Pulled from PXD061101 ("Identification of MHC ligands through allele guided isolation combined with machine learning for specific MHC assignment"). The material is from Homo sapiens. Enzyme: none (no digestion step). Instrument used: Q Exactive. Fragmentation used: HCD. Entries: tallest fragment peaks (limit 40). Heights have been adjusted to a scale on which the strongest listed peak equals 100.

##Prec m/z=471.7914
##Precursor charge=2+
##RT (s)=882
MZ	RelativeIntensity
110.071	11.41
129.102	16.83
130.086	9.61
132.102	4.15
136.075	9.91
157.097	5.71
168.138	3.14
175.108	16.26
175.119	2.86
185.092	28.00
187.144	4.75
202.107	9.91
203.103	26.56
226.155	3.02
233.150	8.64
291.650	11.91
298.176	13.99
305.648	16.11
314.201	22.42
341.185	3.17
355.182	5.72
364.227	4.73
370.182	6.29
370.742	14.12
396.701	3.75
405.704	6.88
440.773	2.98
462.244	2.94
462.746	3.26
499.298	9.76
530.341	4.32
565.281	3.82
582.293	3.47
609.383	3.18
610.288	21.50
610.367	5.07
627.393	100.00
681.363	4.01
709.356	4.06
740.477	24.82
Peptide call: TTLPIRNK
Estimated confidence: 90%
Runners-up: none
Modifications: none | Intensity explained: 61% | Cleavages seen: 3 of 7 | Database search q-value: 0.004 | From protein: Ankyrin repeat domain-containing protein 17 (ANKRD17, O75179) | Residues: 770-777 | Protein's organism: Homo sapiens | Precursor neutral mass: 941.568 Da | Order not fixed by the main ion series: I5-K8
Marked peaks: 530.34 y4, 627.39 y5 +P, 314.20 y5²⁺, 740.48 y6 +L, 370.74 y6²⁺, 203.10 b2 +TT, 129.10 y1-H2O, 130.09 y1-NH3, 610.37 y5-NH3, 185.09 b2-H2O, 298.18 b3-H2O, 175.11 a2